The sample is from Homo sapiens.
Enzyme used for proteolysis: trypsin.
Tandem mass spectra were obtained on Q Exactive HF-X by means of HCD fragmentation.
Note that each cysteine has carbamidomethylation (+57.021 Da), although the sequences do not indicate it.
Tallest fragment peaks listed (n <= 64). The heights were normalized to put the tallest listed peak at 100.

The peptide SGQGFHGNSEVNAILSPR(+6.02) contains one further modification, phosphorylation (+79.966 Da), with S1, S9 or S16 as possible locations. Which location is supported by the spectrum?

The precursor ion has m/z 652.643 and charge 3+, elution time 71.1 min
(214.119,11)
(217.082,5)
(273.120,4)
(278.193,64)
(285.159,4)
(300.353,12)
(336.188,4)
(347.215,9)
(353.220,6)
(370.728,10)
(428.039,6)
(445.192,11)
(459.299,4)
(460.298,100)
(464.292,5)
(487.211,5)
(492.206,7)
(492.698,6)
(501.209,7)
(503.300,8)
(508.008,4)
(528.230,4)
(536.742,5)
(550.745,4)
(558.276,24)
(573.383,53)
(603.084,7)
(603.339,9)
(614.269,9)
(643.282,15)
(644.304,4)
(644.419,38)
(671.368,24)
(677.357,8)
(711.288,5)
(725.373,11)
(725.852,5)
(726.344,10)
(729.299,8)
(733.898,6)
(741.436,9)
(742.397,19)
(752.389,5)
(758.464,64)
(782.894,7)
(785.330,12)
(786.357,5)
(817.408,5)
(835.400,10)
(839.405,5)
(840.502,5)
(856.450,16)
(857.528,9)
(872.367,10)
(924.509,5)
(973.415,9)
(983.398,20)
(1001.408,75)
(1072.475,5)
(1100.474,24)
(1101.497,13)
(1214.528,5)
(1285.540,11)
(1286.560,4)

Site: S16. Peptide: SGQGFHGNSEVNAILS(+79.97)PR(+6.02). The assignment to S16 agrees with y5 at 671.368, b10 at 1001.408 and b11 at 1100.474, while the assignment to S9 does not. The signal assigned to y5 at 671.368, b10 at 1001.408 and b11 at 1100.474 is compatible with S16 and not with S1.

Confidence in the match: 99%
Interpreted peaks: 278.193: y2; 445.192: y3; 558.276: y4; 671.368: y5; 336.188: y5++; 742.397: y6; 856.450: y7; 273.120: b3; 614.269: b6; 785.330: b8; 872.367: b9; 1001.408: b10; 501.209: b10++; 1100.474: b11; 550.745: b11++; 1214.528: b12; 643.282: b13++; 347.215: y3-H3PO4; 460.298: y4-H3PO4; 573.383: y5-H3PO4; 644.419: y6-H3PO4; 725.373: y6-NH3; 758.464: y7-H3PO4; 839.405: y7-NH3; 857.528: y8-H3PO4; 983.398: b10-H2O; 492.206: b10-H2O++; 492.698: b10-NH3++; 973.415: a10; 214.119: int VN; 217.082: int SE; 285.159: int VNA